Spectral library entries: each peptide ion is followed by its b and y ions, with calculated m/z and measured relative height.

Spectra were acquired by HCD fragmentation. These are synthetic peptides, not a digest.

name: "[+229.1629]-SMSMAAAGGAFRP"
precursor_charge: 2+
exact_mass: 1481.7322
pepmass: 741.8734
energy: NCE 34
mz_values: [116.071,272.172,317.202,419.240,448.243,535.275,547.299,604.320,666.315,675.357,684.342,737.352,746.394,808.389,817.432,879.427,936.448,948.472,993.469,1035.504,1064.507,1166.545,1211.575]
intensity_values: [0.220,0.090,0.680,0.080,0.400,0.440,0.080,0.210,0.460,0.280,1.000,0.600,0.290,0.620,0.420,0.450,0.280,0.280,0.390,0.750,0.560,0.610,0.250]
ann: ["y1","y2","b1","y3","b2","b3","y5","y6","b4","y7","b12^2","b5","y8","b6","y9","b7","b8","y10","b9","y11","b10","y12","b11"]

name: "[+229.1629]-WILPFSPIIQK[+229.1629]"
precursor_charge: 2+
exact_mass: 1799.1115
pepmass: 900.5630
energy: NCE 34
mz_values: [376.276,414.281,416.250,504.334,529.334,579.858,617.418,636.400,642.418,730.502,739.470,827.555,886.539,914.587,973.571,1061.656,1158.708,1183.708,1271.792,1296.792,1384.877,1424.850]
intensity_values: [0.210,0.020,0.590,0.260,0.840,0.030,0.180,0.030,1.000,0.010,0.020,0.330,0.070,0.130,0.120,0.050,0.770,0.050,0.200,0.030,0.100,0.010]
ann: ["y1","y5^2","b1","y2","b2","y8^2","y3","y9^2","b3","y4","b4","y5","b5","y6","b6","y7","y8","b8","y9","b9","y10","b10"]

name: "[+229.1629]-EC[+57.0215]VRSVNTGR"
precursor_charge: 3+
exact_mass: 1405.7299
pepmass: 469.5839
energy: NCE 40
mz_values: [175.119,232.140,333.188,359.213,387.710,431.226,444.754,447.231,480.760,519.243,524.769,537.782,546.299,616.816,618.312,633.331]
intensity_values: [1.000,0.120,0.190,0.350,0.200,0.110,0.070,0.500,0.180,0.750,0.310,0.300,0.290,0.240,0.270,0.640]
ann: ["y1","y2","y3","b1","b4^2","b5^2","y8^2","y4","b6^2","b2","y9^2","b7^2","y5","b9^2","b3","y6"]

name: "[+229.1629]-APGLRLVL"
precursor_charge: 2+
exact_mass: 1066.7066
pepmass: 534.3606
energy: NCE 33
mz_values: [132.102,231.170,301.207,344.254,362.737,384.261,398.260,419.279,455.282,468.813,500.355,568.366,670.461,767.514]
intensity_values: [0.040,0.140,1.000,0.010,0.660,0.050,0.030,0.200,0.060,0.660,0.020,0.090,0.020,0.730]
ann: ["y1","y2","b1","y3","b5^2","y7^2","b2","b6^2","b3","b7^2","y4","b4","y6","y7"]

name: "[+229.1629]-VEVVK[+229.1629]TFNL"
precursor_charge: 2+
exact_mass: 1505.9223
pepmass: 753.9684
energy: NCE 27
mz_values: [246.145,329.239,458.281,507.342,557.350,557.865,631.400,656.418,688.421,851.519,950.587,1049.656,1178.698]
intensity_values: [0.060,0.610,0.380,0.450,0.310,0.380,0.870,0.300,1.000,0.200,0.170,0.190,0.320]
ann: ["y2","b1","b2","b5^2","b3","b6^2","b7^2","b4","b8^2","y5","y6","y7","y8"]

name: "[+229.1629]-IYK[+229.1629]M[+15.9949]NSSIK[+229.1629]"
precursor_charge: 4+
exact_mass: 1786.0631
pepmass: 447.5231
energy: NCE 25
mz_values: [245.184,288.700,332.216,376.276,389.237,432.291,489.360,505.809,506.318,562.831,576.392,606.347,649.863,663.424,777.467]
intensity_values: [0.060,0.010,0.010,1.000,0.050,0.390,0.580,0.190,0.240,0.170,0.790,0.090,0.160,0.170,0.090]
ann: ["y2^2","y3^2","y4^2","y1","y5^2","b3^2","y2","b4^2","b2","b5^2","y3","b6^2","b7^2","y4","y5"]